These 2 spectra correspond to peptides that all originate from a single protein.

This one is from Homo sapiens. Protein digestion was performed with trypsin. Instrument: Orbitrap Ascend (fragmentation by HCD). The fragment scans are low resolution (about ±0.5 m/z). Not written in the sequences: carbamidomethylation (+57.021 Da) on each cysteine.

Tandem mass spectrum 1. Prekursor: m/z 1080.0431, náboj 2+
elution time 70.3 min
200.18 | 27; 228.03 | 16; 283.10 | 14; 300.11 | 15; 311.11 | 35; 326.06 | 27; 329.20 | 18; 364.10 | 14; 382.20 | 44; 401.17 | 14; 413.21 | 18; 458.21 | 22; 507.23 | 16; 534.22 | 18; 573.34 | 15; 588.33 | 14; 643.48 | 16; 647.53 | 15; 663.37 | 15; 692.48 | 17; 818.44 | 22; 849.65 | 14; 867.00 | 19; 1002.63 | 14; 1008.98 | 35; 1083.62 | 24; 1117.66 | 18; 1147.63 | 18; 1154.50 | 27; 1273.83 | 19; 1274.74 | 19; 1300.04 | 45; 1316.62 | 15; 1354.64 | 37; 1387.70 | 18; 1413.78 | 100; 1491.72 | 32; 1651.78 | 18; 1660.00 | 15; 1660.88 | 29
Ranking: {"AAPLDSIHSLAAYYIDCIR(+10.01)": "confident, 99%"}
Identified fragments: 458.21 y3+, 573.34 y4+, 1083.62 y8+, 1154.50 y9+, 1354.64 y11+, 1491.72 y12+, 1008.98 y17++, 1147.63 b12+

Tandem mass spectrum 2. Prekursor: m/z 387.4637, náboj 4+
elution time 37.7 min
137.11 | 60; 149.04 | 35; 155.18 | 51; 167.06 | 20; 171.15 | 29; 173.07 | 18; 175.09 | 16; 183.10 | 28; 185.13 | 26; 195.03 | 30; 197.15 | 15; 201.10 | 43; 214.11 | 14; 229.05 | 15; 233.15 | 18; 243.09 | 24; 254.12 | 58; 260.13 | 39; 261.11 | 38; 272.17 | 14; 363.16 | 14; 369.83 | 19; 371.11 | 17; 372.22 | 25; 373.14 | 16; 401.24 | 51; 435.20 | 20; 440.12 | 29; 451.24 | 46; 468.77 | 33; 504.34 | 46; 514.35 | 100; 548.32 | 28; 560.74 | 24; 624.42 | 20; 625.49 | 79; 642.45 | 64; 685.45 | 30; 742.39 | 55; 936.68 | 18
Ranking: {"VVEVLAGHGHLYSR(+10.01)": "confident, 99%"}
Identified fragments: 185.13 y1+, 272.17 y2+, 435.20 y3+, 548.32 y4+, 685.45 y5+, 742.39 y6+, 440.12 y7++, 936.68 y8+, 468.77 y8++, 504.34 y9++, 560.74 y10++, 167.06 y1-H2O+, 171.15 a2+

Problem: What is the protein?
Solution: Fatty acid synthase (FASN, P49327).